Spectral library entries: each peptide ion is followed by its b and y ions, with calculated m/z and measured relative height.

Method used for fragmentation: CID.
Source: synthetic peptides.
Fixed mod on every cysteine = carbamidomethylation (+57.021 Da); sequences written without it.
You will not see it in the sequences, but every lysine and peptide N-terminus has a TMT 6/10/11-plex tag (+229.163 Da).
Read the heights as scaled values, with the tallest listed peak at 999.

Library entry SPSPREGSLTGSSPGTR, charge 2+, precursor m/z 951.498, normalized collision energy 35
317.202 ... 342 <b1>
414.255 ... 57 <b2>
430.241 ... 628 <y4>
481.749 ... 29 <y10^2+>
501.287 ... 285 <b3>
517.273 ... 171 <y5>
570.814 ... 29 <b9^2+>
598.340 ... 57 <b4>
604.305 ... 114 <y6>
649.849 ... 29 <b11^2+>
652.831 ... 29 <y13^2+>
661.326 ... 228 <y7>
693.365 ... 228 <b12^2+>
701.358 ... 485 <y14^2+>
736.881 ... 342 <b13^2+>
744.874 ... 86 <y15^2+>
754.441 ... 314 <b5>
762.374 ... 228 <y8>
785.407 ... 314 <b14^2+>
793.400 ... 628 <y16^2+>
813.918 ... 200 <b15^2+>
864.442 ... 742 <b16^2+>
875.458 ... 200 <y9>
883.484 ... 571 <b6>
940.505 ... 29 <b7>
962.490 ... 57 <y10>
1019.512 ... 999 <y11>
1027.537 ... 57 <b8>
1140.621 ... 86 <b9>
1148.554 ... 400 <y12>
1241.669 ... 114 <b10>
1298.690 ... 143 <b11>
1385.722 ... 285 <b12>
1401.708 ... 86 <y14>
1472.754 ... 514 <b13>
1569.807 ... 342 <b14>
1585.793 ... 86 <y16>
1626.828 ... 86 <b15>
1727.876 ... 428 <b16>

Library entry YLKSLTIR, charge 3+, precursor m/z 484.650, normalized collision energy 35
175.119 ... 160 <y1>
288.203 ... 20 <y2>
389.251 ... 40 <y3>
393.234 ... 40 <b1>
432.291 ... 100 <b3^2+>
473.816 ... 40 <y6^2+>
475.807 ... 110 <b4^2+>
502.335 ... 10 <y4>
506.318 ... 30 <b2>
530.358 ... 130 <y7^2+>
532.349 ... 300 <b5^2+>
582.873 ... 999 <b6^2+>
589.367 ... 40 <y5>
639.415 ... 440 <b7^2+>

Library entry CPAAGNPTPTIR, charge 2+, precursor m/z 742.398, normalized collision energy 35
288.203 ... 20 <y2>
389.251 ... 20 <y3>
390.201 ... 470 <b1>
463.756 ... 10 <y9^2+>
486.303 ... 80 <y4>
487.254 ... 40 <b2>
547.801 ... 40 <y11^2+>
558.291 ... 80 <b3>
587.351 ... 20 <y5>
629.328 ... 110 <b4>
684.404 ... 180 <y6>
686.349 ... 90 <b5>
798.447 ... 50 <y7>
800.392 ... 240 <b6>
855.468 ... 150 <y8>
897.445 ... 20 <b7>
926.505 ... 70 <y9>
997.543 ... 40 <y10>
998.493 ... 230 <b8>
1094.595 ... 999 <y11>
1095.545 ... 729 <b9>
1196.593 ... 30 <b10>
1309.677 ... 100 <b11>

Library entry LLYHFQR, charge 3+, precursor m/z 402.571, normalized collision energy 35
175.119 ... 60 <y1>
225.627 ... 10 <y3^2+>
294.156 ... 420 <y4^2+>
303.178 ... 180 <y2>
343.254 ... 70 <b1>
375.688 ... 40 <y5^2+>
378.734 ... 290 <b4^2+>
432.230 ... 20 <y6^2+>
450.246 ... 999 <y3>
452.268 ... 90 <b5^2+>
456.338 ... 350 <b2>
516.297 ... 60 <b6^2+>
587.305 ... 200 <y4>
619.402 ... 789 <b3>
750.368 ... 20 <y5>
756.461 ... 30 <b4>

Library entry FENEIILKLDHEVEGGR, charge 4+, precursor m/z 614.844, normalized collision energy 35
289.162 ... 150 <y3>
337.833 ... 10 <y9^3+>
377.239 ... 70 <b1>
392.191 ... 380 <y7^2+>
418.204 ... 160 <y4>
449.704 ... 50 <y8^2+>
456.919 ... 50 <y10^3+>
494.614 ... 90 <y11^3+>
506.281 ... 150 <b2>
517.273 ... 440 <y5>
532.309 ... 140 <y12^3+>
570.003 ... 210 <y13^3+>
604.354 ... 210 <b11^3+>
620.324 ... 110 <b3>
646.315 ... 350 <y6>
647.368 ... 270 <b12^3+>
651.032 ... 50 <y15^3+>
680.391 ... 130 <b13^3+>
684.875 ... 390 <y10^2+>
694.046 ... 40 <y16^3+>
723.442 ... 629 <b8^2+>
741.417 ... 689 <y11^2+>
742.412 ... 230 <b15^3+>
749.367 ... 679 <b4>
761.419 ... 150 <b16^3+>
779.984 ... 170 <b9^2+>
783.374 ... 340 <y7>
797.959 ... 839 <y12^2+>
837.498 ... 999 <b10^2+>
854.501 ... 110 <y13^2+>
862.451 ... 400 <b5>
898.401 ... 140 <y8>
906.027 ... 50 <b11^2+>
970.548 ... 10 <b12^2+>
975.535 ... 120 <b6>
976.044 ... 70 <y15^2+>
1011.485 ... 80 <y9>
1088.619 ... 10 <b7>

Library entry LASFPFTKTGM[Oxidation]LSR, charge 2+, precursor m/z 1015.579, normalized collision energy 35
343.254 ... 215 <b1>
375.235 ... 31 <y3>
414.291 ... 338 <b2>
501.323 ... 492 <b3>
579.292 ... 46 <y5>
648.392 ... 707 <b4>
675.913 ... 15 <b8^2+>
680.340 ... 108 <y6>
691.887 ... 108 <y10^2+>
745.445 ... 46 <b5>
754.948 ... 31 <b10^2+>
765.421 ... 61 <y11^2+>
808.937 ... 92 <y12^2+>
844.456 ... 169 <y13^2+>
885.007 ... 92 <b12^2+>
892.513 ... 92 <b6>
928.523 ... 108 <b13^2+>
993.561 ... 400 <b7>
1037.598 ... 61 <y7>
1138.645 ... 77 <y8>
1285.714 ... 46 <y9>
1350.819 ... 154 <b8>
1382.766 ... 999 <y10>
1451.866 ... 92 <b9>
1508.888 ... 46 <b10>
1529.835 ... 138 <y11>
1616.867 ... 261 <y12>
1655.923 ... 61 <b11>
1687.904 ... 292 <y13>
1769.007 ... 31 <b12>
1856.039 ... 108 <b13>

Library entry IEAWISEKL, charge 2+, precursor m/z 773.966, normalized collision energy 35
343.254 ... 380 <b1>
472.297 ... 799 <b2>
489.360 ... 519 <y2>
543.334 ... 629 <b3>
618.402 ... 170 <y3>
705.434 ... 999 <y4>
708.419 ... 989 <b8^2+>
729.413 ... 779 <b4>
818.518 ... 729 <y5>
842.497 ... 659 <b5>
929.529 ... 190 <b6>
1004.598 ... 759 <y6>
1058.572 ... 350 <b7>
1075.635 ... 869 <y7>
1204.677 ... 839 <y8>

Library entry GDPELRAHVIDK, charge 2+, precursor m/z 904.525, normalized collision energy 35
376.276 ... 170 <y1>
402.219 ... 100 <b2>
491.303 ... 20 <y2>
590.872 ... 120 <y8^2+>
604.387 ... 20 <y3>
628.314 ... 20 <b4>
659.377 ... 10 <b10^2+>
703.919 ... 999 <y10^2+>
716.891 ... 170 <b11^2+>
840.514 ... 40 <y5>
911.551 ... 10 <y6>
1180.736 ... 30 <y8>
1317.748 ... 10 <b10>
1406.832 ... 120 <y10>
1432.775 ... 190 <b11>

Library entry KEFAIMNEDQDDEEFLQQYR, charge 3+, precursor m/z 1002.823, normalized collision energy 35
294.218 ... 10 <b1^2+>
338.182 ... 70 <y2>
358.739 ... 180 <b2^2+>
432.273 ... 200 <b3^2+>
466.241 ... 160 <y3>
467.792 ... 400 <b4^2+>
524.334 ... 529 <b5^2+>
556.772 ... 10 <y8^2+>
587.428 ... 110 <b1>
589.854 ... 320 <b6^2+>
594.299 ... 310 <y4>
614.286 ... 10 <y9^2+>
646.875 ... 310 <b7^2+>
707.383 ... 330 <y5>
711.397 ... 290 <b8^2+>
716.471 ... 120 <b2>
735.828 ... 40 <y11^2+>
768.910 ... 989 <b9^2+>
793.342 ... 20 <y12^2+>
832.940 ... 450 <b10^2+>
854.452 ... 509 <y6>
857.863 ... 20 <y13^2+>
863.539 ... 130 <b3>
890.453 ... 849 <b11^2+>
914.885 ... 50 <y14^2+>
934.576 ... 260 <b4>
947.966 ... 999 <b12^2+>
980.405 ... 60 <y15^2+>
983.495 ... 280 <y7>
1012.488 ... 180 <b13^2+>
1036.947 ... 10 <y16^2+>
1047.660 ... 350 <b5>
1072.465 ... 20 <y17^2+>
1077.009 ... 739 <b14^2+>
1112.537 ... 440 <y8>
1146.000 ... 20 <y18^2+>
1150.543 ... 589 <b15^2+>
1178.701 ... 220 <b6>
1207.085 ... 460 <b16^2+>
1210.521 ... 40 <y19^2+>
1227.564 ... 450 <y9>
1271.115 ... 370 <b17^2+>
1292.744 ... 100 <b7>
1335.144 ... 210 <b18^2+>
1342.591 ... 310 <y10>
1416.676 ... 200 <b19^2+>
1421.786 ... 80 <b8>
1470.650 ... 230 <y11>
1536.813 ... 90 <b9>
1585.677 ... 190 <y12>
1714.719 ... 60 <y13>
1828.762 ... 100 <y14>
1894.926 ... 10 <b12>
1959.802 ... 70 <y15>

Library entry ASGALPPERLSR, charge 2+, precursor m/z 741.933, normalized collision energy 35
262.151 ... 10 <y2>
301.207 ... 110 <b1>
375.235 ... 150 <y3>
388.239 ... 90 <b2>
427.746 ... 30 <y7^2+>
445.261 ... 130 <b3>
484.288 ... 20 <y8^2+>
516.298 ... 649 <b4>
531.336 ... 250 <y4>
548.317 ... 40 <y10^2+>
554.819 ... 150 <b9^2+>
591.833 ... 40 <y11^2+>
611.361 ... 90 <b10^2+>
629.382 ... 999 <b5>
654.877 ... 290 <b11^2+>
660.379 ... 30 <y5>
726.435 ... 90 <b6>
757.432 ... 40 <y6>
823.488 ... 30 <b7>
854.484 ... 609 <y7>
952.530 ... 310 <b8>
967.568 ... 80 <y8>
1038.605 ... 60 <y9>
1095.627 ... 50 <y10>
1108.631 ... 60 <b9>
1182.659 ... 90 <y11>
1221.715 ... 30 <b10>
1308.747 ... 190 <b11>